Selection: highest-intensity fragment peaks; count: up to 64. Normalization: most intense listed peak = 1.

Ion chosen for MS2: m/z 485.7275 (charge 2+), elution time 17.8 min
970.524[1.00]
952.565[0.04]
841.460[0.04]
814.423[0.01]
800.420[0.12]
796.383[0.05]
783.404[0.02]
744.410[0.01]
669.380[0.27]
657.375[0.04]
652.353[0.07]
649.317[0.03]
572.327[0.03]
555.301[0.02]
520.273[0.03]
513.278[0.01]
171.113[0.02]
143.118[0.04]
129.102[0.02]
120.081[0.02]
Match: SSFESTANK, 0.90
PTMs: none | Elemental formula: C40H63N11O17 | Monoisotopic mass: 969.4403 Da | Precursor mass error: +0.1 ppm | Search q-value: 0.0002 | From protein: Kinesin-like protein KIF3B (KIF3B, O15066) | Organism: Homo sapiens | Precursor neutral mass: 969.440 Da
Matched peaks:
970.524[1.00] = ?
952.565[0.04] = ?
841.460[0.04] = ?
814.423[0.01] = ?
800.420[0.12] = ?
796.383[0.05] = y7+
783.404[0.02] = ?
744.410[0.01] = ?
669.380[0.27] = ?
657.375[0.04] = ?
652.353[0.07] = ?
649.317[0.03] = y6+
572.327[0.03] = ?
555.301[0.02] = ?
520.273[0.03] = y5+
513.278[0.01] = ?
171.113[0.02] = ?
143.118[0.04] = ?
129.102[0.02] = y1-H2O+
120.081[0.02] = imm. F

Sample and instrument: Species sampled: Homo sapiens. Conditions of this sample: material: primary tumor tissue (colon); clinical group: colorectal adenocarcinoma; extract: HLA class I peptides (W6/32 immunoprecipitation). Digestion enzyme: none used. Instrument for these spectra: Orbitrap Ascend.